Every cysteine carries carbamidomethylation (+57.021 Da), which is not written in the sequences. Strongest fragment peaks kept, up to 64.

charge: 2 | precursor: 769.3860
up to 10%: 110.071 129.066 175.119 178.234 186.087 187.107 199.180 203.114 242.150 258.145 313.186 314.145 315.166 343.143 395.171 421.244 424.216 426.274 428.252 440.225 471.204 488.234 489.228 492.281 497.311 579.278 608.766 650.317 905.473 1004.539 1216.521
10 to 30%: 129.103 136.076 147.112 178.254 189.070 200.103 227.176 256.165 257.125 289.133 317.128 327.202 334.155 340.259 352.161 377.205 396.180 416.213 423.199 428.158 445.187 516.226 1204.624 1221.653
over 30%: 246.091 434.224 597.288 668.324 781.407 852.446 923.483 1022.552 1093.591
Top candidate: MGGAQAVAALAYGTEK
Reliability: 99%
PTMs: none
Molecular formula: C66H108N18O22S
Monoisotopic mass: 1536.7606 Da
Bond coverage: 13 of 15
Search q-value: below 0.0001
Precursor neutral mass: 1536.757 Da
Order not shown by the fragments: M1-G2, T14-E15
Interpreted peaks: int GA (129.07), y1-H2O (129.10), imm. Y (136.08), y1 (147.11), int GGA (186.09), b2 (189.07), int AQ (200.10), int AVA (242.15), b3 (246.09), int AAL (256.17), int GAQ (257.13), y2-H2O (258.15), a4 (289.13), int AVAA (313.19), int GGAQ (314.15), b4 (317.13), int AALA (327.20), y3 (377.21), y4-H2O (416.21), b5-NH3 (428.16), y4 (434.22), b5 (445.19), b6 (516.23), y5-H2O (579.28), y5 (597.29), y6-H2O (650.32), y6 (668.32), y7 (781.41), y8 (852.45), y9-H2O (905.47), y9 (923.48), y10-H2O (1004.54), y10 (1022.55), y11 (1093.59), y12-NH3 (1204.62), y12 (1221.65)

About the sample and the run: The origin of the sample is Moorella thermoacetica ATCC 39073. Protein cleavage by trypsin. Mass spectrometer Orbitrap Fusion Lumos, fragmentation HCD.